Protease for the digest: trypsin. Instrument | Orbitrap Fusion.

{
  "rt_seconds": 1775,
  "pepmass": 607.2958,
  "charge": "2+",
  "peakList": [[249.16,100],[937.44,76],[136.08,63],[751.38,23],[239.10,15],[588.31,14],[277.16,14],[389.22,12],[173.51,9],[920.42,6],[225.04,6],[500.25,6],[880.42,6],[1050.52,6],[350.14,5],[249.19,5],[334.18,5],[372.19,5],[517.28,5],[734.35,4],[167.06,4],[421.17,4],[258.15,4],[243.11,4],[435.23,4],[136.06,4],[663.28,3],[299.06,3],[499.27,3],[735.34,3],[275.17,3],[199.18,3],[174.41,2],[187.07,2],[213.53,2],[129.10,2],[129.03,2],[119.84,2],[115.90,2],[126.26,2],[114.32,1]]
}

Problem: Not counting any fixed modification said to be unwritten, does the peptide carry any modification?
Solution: None to report.

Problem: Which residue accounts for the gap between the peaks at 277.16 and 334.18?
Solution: The gap amounts to 57.02; the matching residue is glycine (G) at residue mass 57.02.

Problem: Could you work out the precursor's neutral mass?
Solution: Evaluating 2 × (m/z − 1.00728) gives 1212.577 Da.

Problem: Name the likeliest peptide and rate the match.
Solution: YIGEYAQNQK
Probability: 99%
Lower-ranked matches: none close

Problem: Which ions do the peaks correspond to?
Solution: y_2 275.17 | y_3 389.22 | y_4 517.28 | y_5 588.31 | y_6 751.38 | y_7 880.42 | y_8 937.44 | y_9 1050.52 | b_2 277.16 | b_3 334.18 | y_1-H2O 129.10 | y_2-NH3 258.15 | y_3-NH3 372.19 | y_4-NH3 500.25 | y_6-NH3 734.35 | y_8-NH3 920.42 | a_2 249.16 | GE internal 187.07 | QN internal 243.11 | GEY internal 350.14 | GEYA internal 421.17 | imm(Y) 136.08

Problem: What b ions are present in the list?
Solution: b2 and b3.